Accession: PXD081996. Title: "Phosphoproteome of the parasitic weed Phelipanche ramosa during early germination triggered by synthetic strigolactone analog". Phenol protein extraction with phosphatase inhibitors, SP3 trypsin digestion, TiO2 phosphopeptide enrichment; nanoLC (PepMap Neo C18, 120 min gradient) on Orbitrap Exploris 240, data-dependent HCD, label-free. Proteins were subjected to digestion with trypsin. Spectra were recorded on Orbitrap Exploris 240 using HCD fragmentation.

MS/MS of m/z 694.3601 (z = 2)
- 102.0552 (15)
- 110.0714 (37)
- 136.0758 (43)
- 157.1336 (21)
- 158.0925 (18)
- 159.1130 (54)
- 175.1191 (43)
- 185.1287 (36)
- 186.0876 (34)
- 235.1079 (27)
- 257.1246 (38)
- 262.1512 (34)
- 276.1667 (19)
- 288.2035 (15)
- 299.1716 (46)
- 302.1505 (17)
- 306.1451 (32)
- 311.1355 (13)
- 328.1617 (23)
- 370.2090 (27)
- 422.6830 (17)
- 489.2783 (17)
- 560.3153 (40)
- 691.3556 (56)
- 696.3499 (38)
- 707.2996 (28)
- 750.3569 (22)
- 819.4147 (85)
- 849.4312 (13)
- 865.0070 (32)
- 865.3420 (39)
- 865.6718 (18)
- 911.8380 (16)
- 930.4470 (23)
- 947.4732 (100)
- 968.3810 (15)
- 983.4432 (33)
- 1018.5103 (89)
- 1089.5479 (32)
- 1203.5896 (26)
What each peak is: 175.1191 -> y1 +R; 276.1667 -> y2 +T; 489.2783 -> y4 +NV; 560.3153 -> y5 +A; 691.3556 -> y6 +M; 819.4147 -> y7 +Q; 947.4732 -> y8 +Q; 1018.5103 -> y9 +A; 1089.5479 -> y10 +A; 1203.5896 -> y11 +N; 185.1287 -> b2 +IA; 299.1716 -> b3 +N; 370.2090 -> b4 +A; 158.0925 -> y1-NH3; 930.4470 -> y8-NH3; 157.1336 -> a2; 186.0876 -> internal-AN; 257.1246 -> internal-QQ; 328.1617 -> internal-AQQ
Interpretation: IANAAQQMANVTR
Match confidence: 99%
Molecular formula: C56H98N20O19S | Monoisotopic mass: 1386.7038 Da | Precursor error: +1.3 ppm | Bond coverage: 10 of 12 | Measured neutral mass: 1386.706 Da | Order not shown by the fragments: I1-A2, N10-V11